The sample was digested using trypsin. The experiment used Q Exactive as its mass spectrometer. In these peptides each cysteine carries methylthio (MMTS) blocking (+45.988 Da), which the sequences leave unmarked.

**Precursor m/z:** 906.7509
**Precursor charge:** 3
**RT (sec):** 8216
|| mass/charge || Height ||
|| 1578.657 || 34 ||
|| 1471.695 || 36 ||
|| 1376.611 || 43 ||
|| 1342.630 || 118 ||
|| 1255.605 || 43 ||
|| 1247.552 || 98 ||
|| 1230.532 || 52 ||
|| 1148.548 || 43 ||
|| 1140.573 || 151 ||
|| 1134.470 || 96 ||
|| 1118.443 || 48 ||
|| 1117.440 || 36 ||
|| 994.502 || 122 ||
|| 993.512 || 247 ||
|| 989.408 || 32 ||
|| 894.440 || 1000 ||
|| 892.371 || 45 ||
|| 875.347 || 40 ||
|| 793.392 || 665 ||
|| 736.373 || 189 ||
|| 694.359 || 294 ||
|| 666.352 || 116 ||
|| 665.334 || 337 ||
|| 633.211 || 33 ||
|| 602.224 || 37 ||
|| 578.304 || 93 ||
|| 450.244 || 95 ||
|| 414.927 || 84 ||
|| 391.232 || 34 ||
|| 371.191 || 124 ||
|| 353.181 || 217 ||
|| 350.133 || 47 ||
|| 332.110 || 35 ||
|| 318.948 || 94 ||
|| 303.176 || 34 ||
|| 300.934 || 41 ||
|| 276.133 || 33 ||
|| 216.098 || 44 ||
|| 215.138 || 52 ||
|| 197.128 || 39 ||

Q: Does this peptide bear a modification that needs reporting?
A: No, none.

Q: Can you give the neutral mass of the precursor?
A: Neutral mass: 2717.231 Da; formula: (m/z − 1.00728) × 3.

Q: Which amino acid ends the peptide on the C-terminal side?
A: Arginine (R)

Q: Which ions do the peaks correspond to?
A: 303.176 y2 +QR | 450.244 y3 +F | 578.304 y4 +Q | 665.334 y5 +S | 736.373 y6 +A | 793.392 y7 +G | 894.440 y8 +T | 993.512 y9 +V | 1140.573 y10 +F | 1255.605 y11 +D | 1342.630 y12 +S | 1471.695 y13 +E | 371.191 b3 +ELQ | 892.371 b7 | 1134.470 b9 +QN | 1247.552 b10 +L | 1376.611 b11 +E | 1578.657 b13 +SD | 353.181 b3-H2O | 875.347 b7-NH3 | 1117.440 b9-NH3 | 1230.532 b10-NH3 | 215.138 a2 | 216.098 SQ internal | 276.133 QF internal | 332.110 ESD internal | 350.133 SDF internal | 1118.443 b9-NH3 M+1

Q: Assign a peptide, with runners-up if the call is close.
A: ELQYDNEQNLESDFVTGASQFQR
Probability correct: 99%
Competing matches: none